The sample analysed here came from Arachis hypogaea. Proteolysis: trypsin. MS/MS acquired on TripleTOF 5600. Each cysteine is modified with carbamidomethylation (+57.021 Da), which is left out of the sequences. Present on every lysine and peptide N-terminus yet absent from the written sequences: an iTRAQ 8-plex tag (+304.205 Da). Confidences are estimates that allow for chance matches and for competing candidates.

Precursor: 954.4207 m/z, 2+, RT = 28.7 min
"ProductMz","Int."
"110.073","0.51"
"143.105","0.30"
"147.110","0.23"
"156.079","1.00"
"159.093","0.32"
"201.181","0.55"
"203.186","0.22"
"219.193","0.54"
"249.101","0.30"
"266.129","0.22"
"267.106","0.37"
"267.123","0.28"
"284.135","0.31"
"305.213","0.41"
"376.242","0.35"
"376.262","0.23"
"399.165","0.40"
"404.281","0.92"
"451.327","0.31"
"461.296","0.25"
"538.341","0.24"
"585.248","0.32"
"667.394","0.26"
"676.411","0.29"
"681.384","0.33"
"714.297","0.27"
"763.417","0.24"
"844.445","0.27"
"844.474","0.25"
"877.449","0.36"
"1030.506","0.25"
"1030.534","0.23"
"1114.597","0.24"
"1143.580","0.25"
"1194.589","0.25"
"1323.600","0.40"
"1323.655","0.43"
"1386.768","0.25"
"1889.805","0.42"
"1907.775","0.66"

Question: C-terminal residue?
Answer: H, histidine.

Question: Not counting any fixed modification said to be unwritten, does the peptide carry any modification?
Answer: Negative.

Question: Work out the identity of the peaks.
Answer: {"y1": 156.079, "y2": 284.135, "y3": 399.165, "y4": 585.248, "y5": 714.297, "b1": 404.281, "b2": 461.296, "b4": 676.411, "b5": 763.417, "b6": 877.449, "b8": 1194.589, "b9": 1323.655, "y2-H2O": 266.129, "y2-NH3": 267.106, "immonium H": 110.073, "immonium W": 159.093, "intact tag": 305.213}

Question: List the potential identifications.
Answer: VGSQSNWMEWDQH
ID confidence: 99%

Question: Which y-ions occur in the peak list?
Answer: y1, y2, y3, y4 and y5.